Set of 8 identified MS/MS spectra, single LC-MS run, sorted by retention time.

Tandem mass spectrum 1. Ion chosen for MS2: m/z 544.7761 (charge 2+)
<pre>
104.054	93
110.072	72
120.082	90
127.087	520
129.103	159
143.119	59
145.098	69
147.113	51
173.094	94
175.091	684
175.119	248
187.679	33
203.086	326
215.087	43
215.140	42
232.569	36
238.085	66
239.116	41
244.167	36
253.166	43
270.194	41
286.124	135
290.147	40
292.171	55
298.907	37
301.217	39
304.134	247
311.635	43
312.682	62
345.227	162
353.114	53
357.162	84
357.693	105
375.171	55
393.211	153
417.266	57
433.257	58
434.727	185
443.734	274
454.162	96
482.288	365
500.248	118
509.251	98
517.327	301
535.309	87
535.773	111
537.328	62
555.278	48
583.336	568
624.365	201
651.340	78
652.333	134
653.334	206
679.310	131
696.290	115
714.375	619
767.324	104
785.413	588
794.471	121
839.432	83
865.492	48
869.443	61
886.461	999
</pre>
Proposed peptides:
#1 AMTAMTHGLR | high
Assigned peaks: 175.119: y1; 345.227: y3; 482.288: y4; 583.336: y5; 292.171: y5^2; 714.375: y6; 357.693: y6^2; 785.413: y7; 393.211: y7^2; 886.461: y8; 443.734: y8^2; 509.251: y9^2; 203.086: b2; 304.134: b3; 375.171: b4; 270.194: y2-H2O; 869.443: y8-NH3; 434.727: y8-H2O^2; 500.248: y9-H2O^2; 286.124: b3-H2O; 357.162: b4-H2O; 175.091: a2; 535.773: precursor-H2O^2; 145.098: int TA-CO; 173.094: int TA; 239.116: int TH; 104.054: M immonium; 110.072: H immonium

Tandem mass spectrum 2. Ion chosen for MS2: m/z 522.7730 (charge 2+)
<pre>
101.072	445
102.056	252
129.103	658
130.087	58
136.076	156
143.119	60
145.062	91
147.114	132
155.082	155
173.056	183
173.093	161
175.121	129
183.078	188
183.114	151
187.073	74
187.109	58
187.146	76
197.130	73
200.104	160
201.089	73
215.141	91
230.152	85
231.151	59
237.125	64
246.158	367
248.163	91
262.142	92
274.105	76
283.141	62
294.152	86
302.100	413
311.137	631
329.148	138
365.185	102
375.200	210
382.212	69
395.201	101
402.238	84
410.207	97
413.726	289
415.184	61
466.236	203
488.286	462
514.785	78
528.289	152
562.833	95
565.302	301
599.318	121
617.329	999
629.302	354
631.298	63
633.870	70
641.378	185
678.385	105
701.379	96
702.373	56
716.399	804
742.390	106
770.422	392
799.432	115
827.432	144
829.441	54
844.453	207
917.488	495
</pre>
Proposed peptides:
#1 EAQVELEAR | high
Assigned peaks: 175.121: y1; 246.158: y2; 375.200: y3; 488.286: y4; 617.329: y5; 716.399: y6; 844.453: y7; 201.089: b2; 329.148: b3; 599.318: y5-H2O; 827.432: y7-NH3; 413.726: y7-H2O^2; 183.078: b2-H2O; 311.137: b3-H2O; 410.207: b4-H2O; 102.056: a1; 173.093: a2; 200.104: int AQ; 101.072: Q immonium

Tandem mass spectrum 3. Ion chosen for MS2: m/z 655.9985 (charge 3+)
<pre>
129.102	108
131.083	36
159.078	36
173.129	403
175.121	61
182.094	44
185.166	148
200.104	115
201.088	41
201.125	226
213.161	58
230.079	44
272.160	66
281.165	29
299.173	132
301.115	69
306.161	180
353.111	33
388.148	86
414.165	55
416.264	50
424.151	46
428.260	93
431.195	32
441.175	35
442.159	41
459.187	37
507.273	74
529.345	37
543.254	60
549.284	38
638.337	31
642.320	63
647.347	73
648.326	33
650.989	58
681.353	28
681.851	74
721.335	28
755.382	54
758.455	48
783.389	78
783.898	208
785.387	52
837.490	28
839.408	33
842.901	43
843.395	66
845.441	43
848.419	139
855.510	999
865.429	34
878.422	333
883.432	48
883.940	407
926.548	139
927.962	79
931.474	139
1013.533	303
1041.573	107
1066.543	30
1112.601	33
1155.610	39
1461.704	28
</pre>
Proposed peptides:
#1 SLAEGFSSGAKPIGDKDMR | high
Assigned peaks: 175.121: y1; 306.161: y2; 549.284: y4; 721.335: y6; 931.474: y8; 681.353: y13^2; 783.389: y15^2; 883.432: y17^2; 201.125: b2; 272.160: b3; 1041.573: y9-H2O; 1112.601: y10-H2O; 839.408: y16-NH3^2; 173.129: a2

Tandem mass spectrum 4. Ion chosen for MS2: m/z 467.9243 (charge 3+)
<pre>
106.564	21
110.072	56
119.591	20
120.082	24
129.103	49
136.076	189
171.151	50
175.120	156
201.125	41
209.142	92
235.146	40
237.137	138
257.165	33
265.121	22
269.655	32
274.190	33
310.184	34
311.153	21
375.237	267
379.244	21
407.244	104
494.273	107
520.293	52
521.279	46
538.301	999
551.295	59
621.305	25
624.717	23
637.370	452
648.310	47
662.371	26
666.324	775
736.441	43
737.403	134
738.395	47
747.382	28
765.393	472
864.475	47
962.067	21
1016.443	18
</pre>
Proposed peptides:
#1 HVGLSGDVVYTVR | high
Assigned peaks: 175.120: y1; 274.190: y2; 375.237: y3; 538.301: y4; 269.655: y4^2; 637.370: y5; 736.441: y6; 237.137: b2; 407.244: b4; 494.273: b5; 551.295: b6; 666.324: b7; 765.393: b8; 257.165: y2-NH3; 520.293: y4-H2O; 521.279: y4-NH3; 310.184: y5-H2O^2; 648.310: b7-H2O; 747.382: b8-H2O; 209.142: a2; 379.244: a4; 737.403: a8; 201.125: int LS; 265.121: int YT; 110.072: H immonium; 136.076: Y immonium

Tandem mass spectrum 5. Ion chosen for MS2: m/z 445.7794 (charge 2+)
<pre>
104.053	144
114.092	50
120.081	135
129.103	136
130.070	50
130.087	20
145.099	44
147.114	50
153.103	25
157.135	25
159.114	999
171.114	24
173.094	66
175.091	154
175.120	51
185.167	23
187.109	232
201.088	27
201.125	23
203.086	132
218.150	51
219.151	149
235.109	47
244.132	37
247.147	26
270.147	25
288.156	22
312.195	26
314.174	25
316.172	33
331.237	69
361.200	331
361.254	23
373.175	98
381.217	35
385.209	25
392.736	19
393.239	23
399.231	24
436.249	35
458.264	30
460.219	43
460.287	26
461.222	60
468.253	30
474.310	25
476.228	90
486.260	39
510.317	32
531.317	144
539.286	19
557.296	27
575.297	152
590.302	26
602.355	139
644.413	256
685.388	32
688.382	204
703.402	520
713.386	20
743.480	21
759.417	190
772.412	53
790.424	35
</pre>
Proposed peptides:
#1 FVGIVSLR | fairly high
Assigned peaks: 175.120: y1; 474.310: y4; 644.413: y6; 743.480: y7; 247.147: b2; 219.151: a2; 120.081: F immonium
Probably mixed in: MAIVDWR (2+), giving 203.086: b2; 316.172: b3; 361.200: y2; 476.228: y3; 575.297: y4; 688.382: y5; 759.417: y6

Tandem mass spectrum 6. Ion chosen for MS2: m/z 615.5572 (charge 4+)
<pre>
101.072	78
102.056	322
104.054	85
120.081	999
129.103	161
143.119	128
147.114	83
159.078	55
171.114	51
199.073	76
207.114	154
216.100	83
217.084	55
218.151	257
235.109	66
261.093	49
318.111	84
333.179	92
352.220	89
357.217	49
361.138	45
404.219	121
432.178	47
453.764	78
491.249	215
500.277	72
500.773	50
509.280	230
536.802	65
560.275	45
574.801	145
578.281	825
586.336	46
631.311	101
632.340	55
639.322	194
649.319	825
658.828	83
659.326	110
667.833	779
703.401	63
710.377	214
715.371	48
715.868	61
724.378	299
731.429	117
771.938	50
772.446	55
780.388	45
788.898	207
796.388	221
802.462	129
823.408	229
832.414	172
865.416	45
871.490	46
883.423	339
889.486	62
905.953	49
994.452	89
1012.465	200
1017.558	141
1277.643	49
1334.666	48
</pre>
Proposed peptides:
#1 KRAEFVASQMEGIESFASSADAK | high
Assigned peaks: 147.114: y1; 218.151: y2; 333.179: y3; 404.219: y4; 491.249: y5; 578.281: y6; 649.319: y7; 796.388: y8; 883.423: y9; 1012.465: y10; 731.429: b6; 802.462: b7; 889.486: b8; 1017.558: b9; 509.280: b9^2; 574.801: b10^2; 1277.643: b11; 639.322: b11^2; 1334.666: b12; 667.833: b12^2; 724.378: b13^2; 788.898: b14^2; 832.414: b15^2; 905.953: b16^2; 129.103: y1-H2O; 560.275: y6-H2O; 631.311: y7-H2O; 865.416: y9-H2O; 994.452: y10-H2O; 871.490: b8-H2O; 500.277: b9-H2O^2; 658.828: b12-H2O^2; 659.326: b12-NH3^2; 715.371: b13-H2O^2; 715.868: b13-NH3^2; 780.388: b14-NH3^2; 823.408: b15-H2O^2; 143.119: int VA-CO; 159.078: int AS; 171.114: int VA; 199.073: int ES-H2O; 207.114: int SF-CO; 216.100: int SQ; 217.084: int ES; 235.109: int SF; 261.093: int ME; 318.111: int MEG; 361.138: int SSAD; 101.072: Q immonium; 102.056: E immonium; 104.054: M immonium; 120.081: F immonium

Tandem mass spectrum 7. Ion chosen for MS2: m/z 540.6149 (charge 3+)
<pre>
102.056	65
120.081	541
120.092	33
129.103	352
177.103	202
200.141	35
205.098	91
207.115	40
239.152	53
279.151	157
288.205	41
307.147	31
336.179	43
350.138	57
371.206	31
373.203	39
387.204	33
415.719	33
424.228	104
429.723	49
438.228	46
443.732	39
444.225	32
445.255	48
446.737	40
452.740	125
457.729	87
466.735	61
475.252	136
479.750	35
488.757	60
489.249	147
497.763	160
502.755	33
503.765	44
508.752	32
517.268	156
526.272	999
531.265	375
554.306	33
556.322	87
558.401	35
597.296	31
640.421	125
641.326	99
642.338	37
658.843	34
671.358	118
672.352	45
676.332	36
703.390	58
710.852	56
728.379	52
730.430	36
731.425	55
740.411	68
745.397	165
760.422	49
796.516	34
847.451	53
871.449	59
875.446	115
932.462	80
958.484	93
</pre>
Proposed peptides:
#1 AKSDFLSMVSHEIR | high
Assigned peaks: 288.205: y2; 554.306: y4; 740.411: y6; 871.449: y7; 958.484: y8; 479.750: y8^2; 710.852: y12^2; 200.141: b2; 531.265: b5-H2O; 350.138: int SDF; 102.056: E immonium; 120.081: F immonium

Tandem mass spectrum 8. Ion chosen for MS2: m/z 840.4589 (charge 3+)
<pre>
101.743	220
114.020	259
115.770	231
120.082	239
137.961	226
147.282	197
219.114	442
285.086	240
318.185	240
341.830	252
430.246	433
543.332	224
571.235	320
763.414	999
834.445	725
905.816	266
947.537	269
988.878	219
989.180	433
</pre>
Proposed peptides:
#1 FAVLPFTIPATDADLLAGYLPSAR | fairly high
Assigned peaks: 430.246: y4; 543.332: y5; 763.414: y7; 834.445: y8; 947.537: y9; 219.114: b2; 318.185: b3; 120.082: F immonium

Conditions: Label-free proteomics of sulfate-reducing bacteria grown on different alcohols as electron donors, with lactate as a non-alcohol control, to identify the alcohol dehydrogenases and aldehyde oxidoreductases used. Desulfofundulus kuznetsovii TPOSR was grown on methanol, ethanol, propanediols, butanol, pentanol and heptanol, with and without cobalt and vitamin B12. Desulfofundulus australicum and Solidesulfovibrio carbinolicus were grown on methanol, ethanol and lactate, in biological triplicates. The sample: material: cells; genotype: wild type; treatment: electron donor: ethanol; dose: 20 mM; medium: sulfate basal medium with cobalt and vitamin B12; time: mid-exponential phase. Proteins were proteolysed with trypsin. Fragmentation by HCD; spectra measured on Orbitrap Exploris 480.